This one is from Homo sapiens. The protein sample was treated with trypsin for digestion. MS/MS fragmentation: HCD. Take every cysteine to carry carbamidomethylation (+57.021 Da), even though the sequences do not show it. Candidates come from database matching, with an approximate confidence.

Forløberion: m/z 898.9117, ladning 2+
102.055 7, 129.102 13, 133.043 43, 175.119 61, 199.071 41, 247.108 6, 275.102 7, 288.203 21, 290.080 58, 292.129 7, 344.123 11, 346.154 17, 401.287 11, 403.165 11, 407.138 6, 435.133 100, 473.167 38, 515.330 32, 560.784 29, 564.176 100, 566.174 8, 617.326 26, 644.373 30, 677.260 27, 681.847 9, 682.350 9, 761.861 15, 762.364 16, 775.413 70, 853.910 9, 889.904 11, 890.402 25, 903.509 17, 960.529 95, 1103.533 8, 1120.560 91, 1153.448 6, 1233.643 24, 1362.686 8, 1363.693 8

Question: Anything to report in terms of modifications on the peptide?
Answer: Yes, the peptide bears cyclisation to pyroglutamate on the N-terminus.

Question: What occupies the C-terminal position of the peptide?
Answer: Arginine (R).

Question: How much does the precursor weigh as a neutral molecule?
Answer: Subtract 1.00728 from the m/z and multiply the result by 2: 1795.809 Da.

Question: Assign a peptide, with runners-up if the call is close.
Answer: [-17.0265]-QYCELCGKMENLLR, probability 0.99

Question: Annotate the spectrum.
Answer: 102.055 (imm E), 133.043 (imm C(cam)), 175.119 (y1+), 247.108 (a2+), 275.102 (b2+), 288.203 (y2+), 290.080 (int CE), 346.154 (int CGK), 401.287 (y3+), 403.165 (int CEL), 407.138 (a3+), 435.133 (b3+), 515.330 (y4+), 560.784 (y9++), 564.176 (b4+), 617.326 (y10++), 644.373 (y5+), 677.260 (b5+), 681.847 (y11++), 682.350 (y11++ isotope), 761.861 (y12++), 762.364 (y12++ isotope), 775.413 (y6+), 889.904 (parent-H2O++), 890.402 (parent-NH3++), 903.509 (y7+), 960.529 (y8+), 1103.533 (y9-NH3+), 1120.560 (y9+), 1153.448 (b9+), 1233.643 (y10+), 1362.686 (y11+), 1363.693 (y11+ isotope)

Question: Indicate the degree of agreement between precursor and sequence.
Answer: Using the theoretical m/z of 898.9101, one obtains an error of +1.8 ppm.

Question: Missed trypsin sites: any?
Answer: Yes, 1: after K8.

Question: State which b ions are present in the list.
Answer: b2, b3, b4, b5 and b9.

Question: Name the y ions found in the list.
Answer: y1, y2, y3, y4, y5, y6, y7, y8, y9, y10, y11 and y12.